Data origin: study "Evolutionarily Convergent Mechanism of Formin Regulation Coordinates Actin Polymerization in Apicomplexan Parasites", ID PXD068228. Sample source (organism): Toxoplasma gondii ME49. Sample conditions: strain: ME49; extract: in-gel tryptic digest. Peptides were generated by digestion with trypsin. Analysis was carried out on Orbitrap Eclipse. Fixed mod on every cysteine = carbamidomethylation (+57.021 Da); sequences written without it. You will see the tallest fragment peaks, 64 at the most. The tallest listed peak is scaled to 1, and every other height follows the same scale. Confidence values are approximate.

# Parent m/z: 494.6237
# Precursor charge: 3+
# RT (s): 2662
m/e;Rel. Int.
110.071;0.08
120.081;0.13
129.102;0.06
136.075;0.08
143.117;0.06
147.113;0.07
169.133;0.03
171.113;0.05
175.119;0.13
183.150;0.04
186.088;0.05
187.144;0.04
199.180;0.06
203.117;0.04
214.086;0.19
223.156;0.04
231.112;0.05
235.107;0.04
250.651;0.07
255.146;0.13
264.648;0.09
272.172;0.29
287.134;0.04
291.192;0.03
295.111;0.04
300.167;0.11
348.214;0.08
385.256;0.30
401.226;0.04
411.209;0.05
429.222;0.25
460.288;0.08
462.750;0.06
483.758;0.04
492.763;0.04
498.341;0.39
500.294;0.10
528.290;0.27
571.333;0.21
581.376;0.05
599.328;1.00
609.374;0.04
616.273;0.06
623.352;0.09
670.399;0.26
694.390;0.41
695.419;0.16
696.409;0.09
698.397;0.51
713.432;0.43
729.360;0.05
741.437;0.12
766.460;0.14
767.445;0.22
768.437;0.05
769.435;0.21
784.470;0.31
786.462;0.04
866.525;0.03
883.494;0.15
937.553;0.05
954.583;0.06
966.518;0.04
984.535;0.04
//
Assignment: RANSVAVANTIIPR, very high, 99%
Molecular formula: C63H112N22O19
Mass error: +1.3 ppm
Residues whose order the peaks leave open: R1-S4, N9-T10
Fragment matches: 175.119 -> y_1; 272.172 -> y_2; 385.256 -> y_3; 498.341 -> y_4; 713.432 -> y_6; 784.470 -> y_7; 954.583 -> y_9; 429.222 -> b_4; 528.290 -> b_5; 264.648 -> b_5²⁺; 599.328 -> b_6; 300.167 -> b_6²⁺; 698.397 -> b_7; 769.435 -> b_8; 492.763 -> b_10²⁺; 255.146 -> y_2-NH3; 581.376 -> y_5-H2O; 291.192 -> y_5-H2O²⁺; 695.419 -> y_6-H2O; 696.409 -> y_6-NH3; 348.214 -> y_6-H2O²⁺; 766.460 -> y_7-H2O; 767.445 -> y_7-NH3; 937.553 -> y_9-NH3; 411.209 -> b_4-H2O; 966.518 -> b_10-H2O; 483.758 -> b_10-H2O²⁺; 401.226 -> a_4; 500.294 -> a_5; 571.333 -> a_6; 670.399 -> a_7; 741.437 -> precursor²⁺; 143.117 -> int(VA-CO); 171.113 -> int(VA); 186.088 -> int(AN); 287.134 -> int(ANT)